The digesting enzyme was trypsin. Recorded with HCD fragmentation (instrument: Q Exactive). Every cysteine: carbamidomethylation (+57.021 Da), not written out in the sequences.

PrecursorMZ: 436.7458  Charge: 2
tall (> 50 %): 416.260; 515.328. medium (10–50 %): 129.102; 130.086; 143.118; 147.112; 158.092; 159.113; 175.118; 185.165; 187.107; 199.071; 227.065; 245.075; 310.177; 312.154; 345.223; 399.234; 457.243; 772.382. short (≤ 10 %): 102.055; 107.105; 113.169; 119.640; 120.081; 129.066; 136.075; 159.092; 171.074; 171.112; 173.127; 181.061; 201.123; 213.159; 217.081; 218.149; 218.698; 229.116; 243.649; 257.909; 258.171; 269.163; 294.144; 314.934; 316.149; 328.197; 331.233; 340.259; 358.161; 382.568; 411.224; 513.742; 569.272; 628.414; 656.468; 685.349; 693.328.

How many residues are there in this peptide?
Residue count: 8.

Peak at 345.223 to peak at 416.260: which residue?
The gap equals 71.037 and corresponds to alanine (A), which has a residue mass of 71.037.

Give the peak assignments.
175.118 y(1) | 345.223 y(3) | 416.260 y(4) | 515.328 y(5) | 258.171 y(5)++ | 628.414 y(6) | 245.075 b(2) | 358.161 b(3) | 158.092 y(1)-NH3 | 328.197 y(3)-NH3 | 399.234 y(4)-NH3 | 227.065 b(2)-H2O | 102.055 a(1) | 217.081 a(2) | 129.066 int AG | 143.118 int VA-CO | 171.112 int VA | 185.165 int IV-CO | 201.123 int DI-CO | 213.159 int IV | 229.116 int DI

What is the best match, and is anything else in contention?
EDIVAGLR
Match confidence: very high, 98%
Alternatives: -

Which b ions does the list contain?
b2 and b3.

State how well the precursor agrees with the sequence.
The m/z calculates to 436.7454, so the error is +0.8 ppm.

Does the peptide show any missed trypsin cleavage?
Zero.

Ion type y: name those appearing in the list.
y1, y3, y4, y5 and y6.